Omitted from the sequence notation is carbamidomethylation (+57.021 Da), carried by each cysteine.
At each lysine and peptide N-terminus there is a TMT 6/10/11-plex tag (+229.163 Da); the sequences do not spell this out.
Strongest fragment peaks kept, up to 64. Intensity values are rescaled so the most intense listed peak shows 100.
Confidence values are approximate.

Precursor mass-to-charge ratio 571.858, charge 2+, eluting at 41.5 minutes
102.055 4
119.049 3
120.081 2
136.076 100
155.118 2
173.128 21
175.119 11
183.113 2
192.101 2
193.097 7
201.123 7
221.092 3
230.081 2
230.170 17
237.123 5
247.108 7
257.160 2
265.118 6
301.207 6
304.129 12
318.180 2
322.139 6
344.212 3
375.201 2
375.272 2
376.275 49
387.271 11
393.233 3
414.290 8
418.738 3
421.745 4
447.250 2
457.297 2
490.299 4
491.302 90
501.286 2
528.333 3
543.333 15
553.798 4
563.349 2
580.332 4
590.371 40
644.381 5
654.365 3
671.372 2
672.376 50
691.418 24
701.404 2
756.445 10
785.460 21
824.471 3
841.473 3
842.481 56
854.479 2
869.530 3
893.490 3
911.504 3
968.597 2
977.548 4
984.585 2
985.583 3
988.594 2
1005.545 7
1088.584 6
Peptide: NLALDLVR (high, 90%)
Modifications: only the fixed ones
Cleavages seen: 6 of 7
Protein: Fructose-1,6-bisphosphatase (glpX, A0A6P1ZMW9)
Location: 7-14
Order taken from the database: L4-D5
Peak identities: y1 = 175.12, y3 = 387.27, b1 = 344.21, b2 = 457.30, b3 = 528.33, b5 = 756.45, b6 = 869.53, b7 = 968.60, y2-NH3 = 257.16, prec-NH3²⁺ = 563.35, intact tag = 230.17

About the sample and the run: Sample organism: Oceanidesulfovibrio marinus. Experimental condition: run type: fraction series; strain: CS1; material: cells. The enzyme used for digestion was trypsin. Instrument used: Q Exactive Plus. Fragmentation used: HCD.